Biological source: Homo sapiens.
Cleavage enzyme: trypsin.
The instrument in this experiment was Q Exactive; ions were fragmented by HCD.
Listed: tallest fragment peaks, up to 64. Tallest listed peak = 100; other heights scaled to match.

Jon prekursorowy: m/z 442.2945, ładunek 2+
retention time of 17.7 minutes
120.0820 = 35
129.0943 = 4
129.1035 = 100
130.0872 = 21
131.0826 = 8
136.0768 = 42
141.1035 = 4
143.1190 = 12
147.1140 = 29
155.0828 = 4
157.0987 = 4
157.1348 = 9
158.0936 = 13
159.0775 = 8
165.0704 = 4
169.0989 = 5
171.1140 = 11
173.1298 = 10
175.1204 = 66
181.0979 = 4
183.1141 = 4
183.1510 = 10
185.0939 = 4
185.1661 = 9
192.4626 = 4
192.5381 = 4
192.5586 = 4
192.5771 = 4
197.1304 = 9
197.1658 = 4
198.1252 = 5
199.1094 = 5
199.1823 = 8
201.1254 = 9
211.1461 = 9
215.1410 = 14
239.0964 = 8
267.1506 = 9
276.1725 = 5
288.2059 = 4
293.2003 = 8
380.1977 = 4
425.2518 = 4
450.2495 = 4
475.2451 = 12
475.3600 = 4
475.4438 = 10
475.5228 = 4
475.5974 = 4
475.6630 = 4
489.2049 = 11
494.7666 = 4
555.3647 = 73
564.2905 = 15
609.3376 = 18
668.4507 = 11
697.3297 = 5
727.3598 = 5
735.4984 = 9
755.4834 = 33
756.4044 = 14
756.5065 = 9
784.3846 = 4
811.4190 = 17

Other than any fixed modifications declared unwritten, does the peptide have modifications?
No reportable modification.

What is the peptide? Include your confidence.
KSIPALVR
Match probability: 0.98

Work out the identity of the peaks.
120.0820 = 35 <?>
129.0943 = 4 <?>
129.1035 = 100 <?>
130.0872 = 21 <?>
131.0826 = 8 <?>
136.0768 = 42 <?>
141.1035 = 4 <?>
143.1190 = 12 <?>
147.1140 = 29 <?>
155.0828 = 4 <?>
157.0987 = 4 <?>
157.1348 = 9 <?>
158.0936 = 13 <y1-NH3>
159.0775 = 8 <?>
165.0704 = 4 <?>
169.0989 = 5 <?>
171.1140 = 11 <?>
173.1298 = 10 <?>
175.1204 = 66 <y1>
181.0979 = 4 <?>
183.1141 = 4 <?>
183.1510 = 10 <?>
185.0939 = 4 <?>
185.1661 = 9 <?>
192.4626 = 4 <?>
192.5381 = 4 <?>
192.5586 = 4 <?>
192.5771 = 4 <?>
197.1304 = 9 <?>
197.1658 = 4 <?>
198.1252 = 5 <b2-H2O>
199.1094 = 5 <b2-NH3>
199.1823 = 8 <?>
201.1254 = 9 <?>
211.1461 = 9 <?>
215.1410 = 14 <?>
239.0964 = 8 <?>
267.1506 = 9 <?>
276.1725 = 5 <?>
288.2059 = 4 <?>
293.2003 = 8 <?>
380.1977 = 4 <?>
425.2518 = 4 <?>
450.2495 = 4 <?>
475.2451 = 12 <?>
475.3600 = 4 <?>
475.4438 = 10 <?>
475.5228 = 4 <?>
475.5974 = 4 <?>
475.6630 = 4 <?>
489.2049 = 11 <?>
494.7666 = 4 <?>
555.3647 = 73 <y5>
564.2905 = 15 <?>
609.3376 = 18 <?>
668.4507 = 11 <y6>
697.3297 = 5 <?>
727.3598 = 5 <?>
735.4984 = 9 <?>
755.4834 = 33 <y7>
756.4044 = 14 <?>
756.5065 = 9 <?>
784.3846 = 4 <?>
811.4190 = 17 <?>